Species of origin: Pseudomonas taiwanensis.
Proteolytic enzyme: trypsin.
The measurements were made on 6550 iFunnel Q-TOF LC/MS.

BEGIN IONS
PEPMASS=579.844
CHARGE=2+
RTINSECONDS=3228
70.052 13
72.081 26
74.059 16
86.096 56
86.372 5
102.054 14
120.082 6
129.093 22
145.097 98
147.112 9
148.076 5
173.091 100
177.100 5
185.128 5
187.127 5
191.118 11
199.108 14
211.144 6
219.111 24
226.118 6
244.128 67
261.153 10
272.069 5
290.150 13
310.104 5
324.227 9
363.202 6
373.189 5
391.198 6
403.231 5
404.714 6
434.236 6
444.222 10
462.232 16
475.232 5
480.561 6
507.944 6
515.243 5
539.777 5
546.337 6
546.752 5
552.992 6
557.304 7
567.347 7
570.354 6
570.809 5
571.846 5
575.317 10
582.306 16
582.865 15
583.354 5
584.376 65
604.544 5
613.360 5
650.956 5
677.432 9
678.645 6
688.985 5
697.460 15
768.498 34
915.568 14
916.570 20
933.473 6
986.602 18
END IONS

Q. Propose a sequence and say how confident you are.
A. TAAFALPILNK 99%

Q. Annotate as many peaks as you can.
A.
74.059,a(1)
86.096,imm L/I
120.082,imm F
145.097,a(2)
147.112,y(1)
173.091,b(2)
185.128,AL internal
191.118,AF-CO internal
211.144,LP internal
219.111,AF internal
226.118,b(3)-H2O
244.128,b(3)
261.153,y(2)
290.150,AAF internal
324.227,LPI internal
363.202,a(4)
373.189,b(4)-H2O
391.198,b(4)
403.231,AFAL internal
434.236,a(5)
444.222,b(5)-H2O
462.232,b(5)
557.304,b(6)-H2O
567.347,y(5)-NH3
575.317,b(6)
584.376,y(5)
697.460,y(6)
768.498,y(7)
915.568,y(8)
986.602,y(9)

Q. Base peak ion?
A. m/z 173.091 is due to b(2), that is, the first 2 residues (TA), charge 1+.

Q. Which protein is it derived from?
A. ATP-dependent RNA helicase DeaD (deaD, A0A7L9G967), residues 57 to 67.

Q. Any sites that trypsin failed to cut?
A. No, none.